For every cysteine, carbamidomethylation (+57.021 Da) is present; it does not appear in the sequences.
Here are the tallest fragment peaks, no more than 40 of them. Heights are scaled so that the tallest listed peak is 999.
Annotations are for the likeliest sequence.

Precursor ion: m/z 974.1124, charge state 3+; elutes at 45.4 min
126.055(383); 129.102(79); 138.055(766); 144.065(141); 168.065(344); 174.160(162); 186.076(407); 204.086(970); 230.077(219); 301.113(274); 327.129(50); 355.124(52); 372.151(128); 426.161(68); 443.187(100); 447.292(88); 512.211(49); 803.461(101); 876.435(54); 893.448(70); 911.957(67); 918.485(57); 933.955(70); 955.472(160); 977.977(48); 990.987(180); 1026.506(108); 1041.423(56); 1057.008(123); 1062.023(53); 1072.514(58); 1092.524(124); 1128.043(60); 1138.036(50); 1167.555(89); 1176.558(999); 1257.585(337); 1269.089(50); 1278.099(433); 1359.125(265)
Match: no peptide assigned
Neutral mass: 2919.315 Da

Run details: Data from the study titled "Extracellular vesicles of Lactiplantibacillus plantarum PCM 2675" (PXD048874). Experimental condition: organism: Lactiplantibacillus plantarum; strain: PCM 2675; material: extracellular vesicles; medium: MRS agar. The digestion used trypsin. Data acquired on Q Exactive HF.